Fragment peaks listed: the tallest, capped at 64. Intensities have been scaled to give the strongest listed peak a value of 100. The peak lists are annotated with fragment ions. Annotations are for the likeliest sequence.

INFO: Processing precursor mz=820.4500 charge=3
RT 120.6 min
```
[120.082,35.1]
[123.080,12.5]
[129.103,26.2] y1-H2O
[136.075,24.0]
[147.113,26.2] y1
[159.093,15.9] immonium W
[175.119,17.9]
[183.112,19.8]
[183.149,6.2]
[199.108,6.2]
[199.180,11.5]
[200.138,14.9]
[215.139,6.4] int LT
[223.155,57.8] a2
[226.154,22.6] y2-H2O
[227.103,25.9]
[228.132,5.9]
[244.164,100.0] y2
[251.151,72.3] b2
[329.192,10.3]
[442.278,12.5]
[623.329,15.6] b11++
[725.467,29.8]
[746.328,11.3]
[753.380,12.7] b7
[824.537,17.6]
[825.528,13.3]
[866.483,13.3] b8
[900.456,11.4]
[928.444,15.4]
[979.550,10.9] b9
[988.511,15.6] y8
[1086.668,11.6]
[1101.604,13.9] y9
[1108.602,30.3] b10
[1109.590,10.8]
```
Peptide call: HLSQSSLLLEHLLTSWEQIPK
Conf.: 90%
Elemental formula: C112H179N29O33 | Calculated mass: 2458.3220 Da | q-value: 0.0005 | From protein: Transmembrane protein 214 (Tmem214, A1L1L2) | Protein positions: 408-428 | Organism: Rattus norvegicus

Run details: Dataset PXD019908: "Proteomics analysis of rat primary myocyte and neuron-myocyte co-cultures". Species: Rattus norvegicus. Enzymatic digestion was performed using trypsin. The instrument in this experiment was Q Exactive.